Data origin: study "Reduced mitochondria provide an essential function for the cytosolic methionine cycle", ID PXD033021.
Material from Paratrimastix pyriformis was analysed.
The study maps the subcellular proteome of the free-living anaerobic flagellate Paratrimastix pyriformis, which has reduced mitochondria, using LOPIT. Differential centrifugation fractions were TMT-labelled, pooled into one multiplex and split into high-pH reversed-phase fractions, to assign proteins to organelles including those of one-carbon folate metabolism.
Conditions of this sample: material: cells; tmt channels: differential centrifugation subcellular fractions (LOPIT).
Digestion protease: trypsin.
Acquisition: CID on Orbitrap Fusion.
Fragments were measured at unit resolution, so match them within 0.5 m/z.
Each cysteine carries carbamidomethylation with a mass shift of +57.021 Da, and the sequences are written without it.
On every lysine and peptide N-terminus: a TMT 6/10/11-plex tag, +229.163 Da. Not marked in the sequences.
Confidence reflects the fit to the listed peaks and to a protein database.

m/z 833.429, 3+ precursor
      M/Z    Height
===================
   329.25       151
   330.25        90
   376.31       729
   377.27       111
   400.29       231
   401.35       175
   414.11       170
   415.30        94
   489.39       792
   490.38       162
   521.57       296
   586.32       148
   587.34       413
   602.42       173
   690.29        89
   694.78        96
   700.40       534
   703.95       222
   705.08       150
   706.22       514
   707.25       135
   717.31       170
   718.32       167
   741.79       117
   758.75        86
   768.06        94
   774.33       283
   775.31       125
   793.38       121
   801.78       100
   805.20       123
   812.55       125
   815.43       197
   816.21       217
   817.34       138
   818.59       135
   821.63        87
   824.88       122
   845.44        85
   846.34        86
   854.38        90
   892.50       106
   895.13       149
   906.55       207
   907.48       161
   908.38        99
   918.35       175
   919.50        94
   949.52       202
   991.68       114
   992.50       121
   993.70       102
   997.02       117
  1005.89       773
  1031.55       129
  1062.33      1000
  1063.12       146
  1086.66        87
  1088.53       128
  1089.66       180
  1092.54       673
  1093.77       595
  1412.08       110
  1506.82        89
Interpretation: FCQQLGEPTSESMGDILK (99%)
Mods: only the fixed ones
Calculated monoisotopic mass: 2497.2598 Da
Explained intensity: 37%
Backbone bonds with an ion: 7 of 17
Protein match: V-type proton ATPase subunit (PAPYR_3653, A0ABQ8UM46)
Position in protein: 198-215
Observed mass: 2497.265 Da
Order taken from the database: F1-Q4, G6-E7, P8-E11, S12-D15
Marked peaks:
| m/z | ion |
|---|---|
| 376.31 | y1 |
| 489.39 | y2 |
| 602.42 | y3 |
| 992.50 | y7 |
| 703.95 | y11++ |
| 793.38 | b4 |
| 906.55 | b5 |
| 1092.54 | b7 |
| 1506.82 | b11 |
| 1005.89 | b16++ |
| 1062.33 | b17++ |
| 490.38 | y2 13C |